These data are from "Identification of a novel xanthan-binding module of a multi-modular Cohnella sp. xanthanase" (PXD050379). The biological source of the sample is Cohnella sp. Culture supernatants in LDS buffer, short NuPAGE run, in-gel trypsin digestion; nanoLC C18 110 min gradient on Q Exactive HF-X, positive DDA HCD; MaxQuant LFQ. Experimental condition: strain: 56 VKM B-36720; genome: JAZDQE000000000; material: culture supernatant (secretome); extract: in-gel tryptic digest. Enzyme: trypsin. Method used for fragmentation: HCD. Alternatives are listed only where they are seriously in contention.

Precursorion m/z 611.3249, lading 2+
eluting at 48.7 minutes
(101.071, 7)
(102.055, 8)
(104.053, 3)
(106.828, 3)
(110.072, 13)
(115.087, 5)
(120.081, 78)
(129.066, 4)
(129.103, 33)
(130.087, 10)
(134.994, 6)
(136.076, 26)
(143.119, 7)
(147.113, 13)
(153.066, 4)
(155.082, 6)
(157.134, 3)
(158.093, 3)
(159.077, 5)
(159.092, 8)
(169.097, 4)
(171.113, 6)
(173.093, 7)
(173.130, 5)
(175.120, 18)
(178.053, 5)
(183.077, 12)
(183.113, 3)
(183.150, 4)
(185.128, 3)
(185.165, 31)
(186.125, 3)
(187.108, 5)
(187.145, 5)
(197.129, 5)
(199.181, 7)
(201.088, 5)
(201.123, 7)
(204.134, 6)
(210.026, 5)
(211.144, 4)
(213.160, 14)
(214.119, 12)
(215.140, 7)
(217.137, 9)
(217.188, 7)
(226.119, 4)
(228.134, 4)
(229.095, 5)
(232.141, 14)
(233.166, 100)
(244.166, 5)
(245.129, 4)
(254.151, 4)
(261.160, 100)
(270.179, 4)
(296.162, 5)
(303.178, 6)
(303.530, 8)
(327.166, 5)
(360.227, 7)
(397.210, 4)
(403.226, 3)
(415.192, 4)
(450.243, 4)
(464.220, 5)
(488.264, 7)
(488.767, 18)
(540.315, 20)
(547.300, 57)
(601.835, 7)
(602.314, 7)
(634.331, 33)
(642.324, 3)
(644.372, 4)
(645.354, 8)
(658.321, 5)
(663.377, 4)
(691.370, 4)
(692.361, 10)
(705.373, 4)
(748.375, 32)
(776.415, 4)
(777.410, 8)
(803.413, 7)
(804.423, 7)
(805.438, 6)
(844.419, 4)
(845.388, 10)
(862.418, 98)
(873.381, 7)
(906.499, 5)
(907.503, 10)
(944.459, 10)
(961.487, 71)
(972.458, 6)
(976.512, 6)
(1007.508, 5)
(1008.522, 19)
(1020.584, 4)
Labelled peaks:
- 175.120: y1
- 232.141: y2
- 303.178: y3
- 450.243: y4
- 547.300: y5
- 634.331: y6
- 748.375: y7
- 862.418: y8
- 961.487: y9
- 261.160: b2
- 360.227: b3
- 158.093: y1-NH3
- 845.388: y8-NH3
- 944.459: y9-NH3
- 658.321: b6-NH3
- 233.166: a2
- 602.314: parent-H2O^2
- 101.071: AG-CO internal
- 129.066: AG internal
- 185.165: LV-CO internal
- 186.125: VN-CO internal
- 213.160: LV internal
- 214.119: VN internal
- 229.095: NN internal
- 245.129: PF internal
- 415.192: VNNS internal
- 120.081: F immonium
Shortlist:
  FLVNNSPFAGR: confident
PTMs: none | Calculated mass: 1220.6302 Da | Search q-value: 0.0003 | Protein match: Large ribosomal subunit assembly factor BipA (typA, A0ABT6TIC8) | Order taken from the database: F1-L2